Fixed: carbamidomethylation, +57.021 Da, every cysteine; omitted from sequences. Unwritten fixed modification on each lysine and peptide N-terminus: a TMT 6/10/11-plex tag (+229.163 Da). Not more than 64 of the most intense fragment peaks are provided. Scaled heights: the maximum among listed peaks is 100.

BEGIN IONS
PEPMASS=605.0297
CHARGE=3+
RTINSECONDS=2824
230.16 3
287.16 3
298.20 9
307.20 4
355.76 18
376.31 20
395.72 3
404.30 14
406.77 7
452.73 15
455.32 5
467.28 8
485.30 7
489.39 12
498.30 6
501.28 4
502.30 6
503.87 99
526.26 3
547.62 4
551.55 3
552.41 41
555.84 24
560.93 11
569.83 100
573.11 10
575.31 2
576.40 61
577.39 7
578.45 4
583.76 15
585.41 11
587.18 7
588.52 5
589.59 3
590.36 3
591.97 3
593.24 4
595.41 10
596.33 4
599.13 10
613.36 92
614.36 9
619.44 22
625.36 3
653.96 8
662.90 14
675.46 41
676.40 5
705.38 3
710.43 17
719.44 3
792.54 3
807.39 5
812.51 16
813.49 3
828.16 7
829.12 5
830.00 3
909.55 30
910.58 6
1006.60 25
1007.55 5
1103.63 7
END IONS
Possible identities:
1. GPTQPPPPHVSIK, probability 99%
Calculated monoisotopic mass: 1812.0663 Da | Error: +0.5 ppm | Share of listed intensity explained: 83% | Bond coverage: 11 of 12 | Protein match: Ras-responsive element-binding protein 1 (RREB1, Q92766) | Protein's organism: Homo sapiens
Peak annotations: b9++ = 569.83 | y7++ = 503.87 | b4 = 613.36 | y3 = 576.40 | y4 = 675.46 | y8++ = 552.41 | y6 = 909.55 | y7 = 1006.60 | b10++ = 619.44 | y1 = 376.31 | b5++ = 355.76 | b5 = 710.43 | y5 = 812.51 | b7++ = 452.73 | b11++ = 662.90 | b6++ = 404.30 | y2 = 489.39 | a4 = 585.41 | b9-H2O++ = 560.93 | b4-H2O = 595.41 | precursor-H2O+++ = 599.13 | b4 13C = 614.36 | b3-H2O = 467.28 | y3 13C = 577.39 | b3 = 485.30 | y5++ = 406.77 | y8 = 1103.63 | y6 13C = 910.58 | y7 13C = 1007.55 | y4 13C = 676.40 | y6++ = 455.32 | b6 = 807.39 | b8++ = 501.28 | b1 = 287.16 | b12++ = 719.44 | y5 13C = 813.49

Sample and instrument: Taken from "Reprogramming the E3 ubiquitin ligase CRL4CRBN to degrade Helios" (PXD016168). Organism: Homo sapiens. The sample: run type: fraction series; strain: Jurkat; material: cells; health: T-cell acute lymphoblastic leukemia cell line; time: 4 hours; tmt channels: vehicle (DMSO) x3, ALV1 1 µM, ALV2 1 µM; fraction: 2. Cleaved with trypsin. Fragment spectra were generated by CID and measured on Orbitrap Fusion Lumos. Fragment masses are of low resolution, good to about 0.5 m/z.